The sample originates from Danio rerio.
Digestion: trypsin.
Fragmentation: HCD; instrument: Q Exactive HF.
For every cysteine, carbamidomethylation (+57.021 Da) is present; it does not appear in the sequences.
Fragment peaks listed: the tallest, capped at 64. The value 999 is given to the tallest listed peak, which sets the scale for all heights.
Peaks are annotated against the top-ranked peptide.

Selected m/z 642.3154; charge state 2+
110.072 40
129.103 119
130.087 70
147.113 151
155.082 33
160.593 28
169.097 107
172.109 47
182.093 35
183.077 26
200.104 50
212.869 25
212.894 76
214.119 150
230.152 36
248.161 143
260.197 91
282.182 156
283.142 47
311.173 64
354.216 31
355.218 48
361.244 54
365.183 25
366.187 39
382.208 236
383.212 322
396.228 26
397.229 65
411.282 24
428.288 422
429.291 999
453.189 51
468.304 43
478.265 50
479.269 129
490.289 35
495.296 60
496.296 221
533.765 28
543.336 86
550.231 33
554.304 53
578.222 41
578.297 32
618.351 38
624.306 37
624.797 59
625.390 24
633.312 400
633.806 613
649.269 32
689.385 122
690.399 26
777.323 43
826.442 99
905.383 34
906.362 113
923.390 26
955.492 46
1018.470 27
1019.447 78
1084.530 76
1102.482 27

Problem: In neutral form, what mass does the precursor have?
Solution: Take the m/z, subtract 1.00728, multiply what remains by 2, and you get 1282.616 Da.

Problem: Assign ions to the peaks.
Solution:
147.113 y1 +K
248.161 y2 +T
361.244 y3 +L
490.289 y4 +E
618.351 y5 +Q
689.385 y6 +A
826.442 y7 +H
955.492 y8 +E
1084.530 y9 +E
200.104 b2 +QA
923.390 b8
129.103 y1-H2O
130.087 y1-NH3
230.152 y2-H2O
533.765 y9-H2O^2+
182.093 b2-H2O
183.077 b2-NH3
578.222 b5-NH3
777.323 b7-NH3
905.383 b8-H2O
906.362 b8-NH3
453.189 b8-H2O^2+
1018.470 b9-H2O
1019.447 b9-NH3
172.109 a2
633.312 p-H2O^2+
633.806 p-NH3^2+
110.072 imm. H

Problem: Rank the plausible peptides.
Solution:
#1 QAEEHAQELTK - 0.99

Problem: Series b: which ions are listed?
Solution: b2 and b8.

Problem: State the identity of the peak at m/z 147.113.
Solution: The signal at m/z 147.113 corresponds to y1, namely the last residue (K), charge 1+.

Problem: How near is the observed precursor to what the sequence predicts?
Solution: Taking 642.3149 as the calculated m/z, the error equals +0.7 ppm.